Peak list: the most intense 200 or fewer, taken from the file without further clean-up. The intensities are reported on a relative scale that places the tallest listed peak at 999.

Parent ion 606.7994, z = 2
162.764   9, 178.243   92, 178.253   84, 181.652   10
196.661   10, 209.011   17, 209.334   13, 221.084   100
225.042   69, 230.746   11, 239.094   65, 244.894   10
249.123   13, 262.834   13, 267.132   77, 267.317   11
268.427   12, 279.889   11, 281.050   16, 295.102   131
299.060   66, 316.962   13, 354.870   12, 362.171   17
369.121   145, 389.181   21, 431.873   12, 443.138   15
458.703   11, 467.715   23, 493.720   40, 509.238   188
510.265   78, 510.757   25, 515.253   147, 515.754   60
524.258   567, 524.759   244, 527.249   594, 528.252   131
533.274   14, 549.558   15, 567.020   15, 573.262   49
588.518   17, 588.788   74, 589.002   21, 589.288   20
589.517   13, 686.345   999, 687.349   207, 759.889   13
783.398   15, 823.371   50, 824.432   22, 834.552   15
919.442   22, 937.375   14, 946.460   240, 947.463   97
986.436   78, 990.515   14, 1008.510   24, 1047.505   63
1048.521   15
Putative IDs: {"ATRDELPYTF": 0.99}
Theoretical neutral mass: 1211.5823 Da | Intensity explained: 70% | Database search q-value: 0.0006 | Organism: Homo sapiens | Order taken from the database: A1-E5
Explained peaks: {"267.132": "y2", "527.249": "y4", "573.262": "b5", "686.345": "b6", "783.398": "b7", "946.460": "b8", "1047.505": "b9", "524.258": "b9(2+)", "249.123": "y2-H2O", "509.238": "y4-H2O", "515.253": "b9-H2O(2+)", "362.171": "int. PYT", "515.754": "b9-H2O(2+) M+1", "524.759": "b9(2+) M+1", "528.252": "y4 M+1", "687.349": "b6 M+1", "947.463": "b8 M+1"}

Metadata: The sample is from Homo sapiens. Recorded for this sample: material: CD34-enriched hematopoietic progenitor cells from mobilized blood; clinical group: benign (no hematological malignancy); extract: HLA class I peptides (W6/32 immunoaffinity); method: nano-LC-MS/MS, Orbitrap Fusion Lumos, CID, positive. Prep note: protease digestion skipped. Precursor fragmentation: CID.